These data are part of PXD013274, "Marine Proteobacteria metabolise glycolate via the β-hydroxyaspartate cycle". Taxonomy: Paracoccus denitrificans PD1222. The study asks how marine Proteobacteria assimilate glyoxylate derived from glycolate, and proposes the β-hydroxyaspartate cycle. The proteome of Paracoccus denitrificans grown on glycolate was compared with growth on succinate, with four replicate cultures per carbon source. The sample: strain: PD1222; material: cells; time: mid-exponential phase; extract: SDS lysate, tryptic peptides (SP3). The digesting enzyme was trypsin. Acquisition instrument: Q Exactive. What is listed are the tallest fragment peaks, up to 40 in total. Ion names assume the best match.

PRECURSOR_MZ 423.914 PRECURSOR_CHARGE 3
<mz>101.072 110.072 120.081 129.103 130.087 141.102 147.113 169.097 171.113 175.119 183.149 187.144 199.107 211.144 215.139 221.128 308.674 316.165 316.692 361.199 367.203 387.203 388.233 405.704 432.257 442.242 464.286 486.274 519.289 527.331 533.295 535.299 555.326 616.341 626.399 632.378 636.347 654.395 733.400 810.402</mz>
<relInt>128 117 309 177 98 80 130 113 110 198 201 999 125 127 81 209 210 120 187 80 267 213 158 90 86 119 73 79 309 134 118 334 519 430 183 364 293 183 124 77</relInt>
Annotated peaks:
555.33 → b5
616.34 → y6
519.29 → y5
308.67 → y6 2+
175.12 → y1
654.40 → b6
626.40 → a6
527.33 → a5
442.24 → b4
432.26 → y4
Peptide matches:
* DRGILVPSSLGR 0.99
Molecular formula: C54H96N18O17; Matched intensity: 30%; Backbone bonds with an ion: 6 of 11; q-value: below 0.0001; Source protein: Sulfotransferase domain-containing protein (Pden_5028, A1BC44); Protein's organism: Paracoccus denitrificans; Measured neutral mass: 1268.720 Da; Order not fixed by the main ion series: D1-I4, S9-G11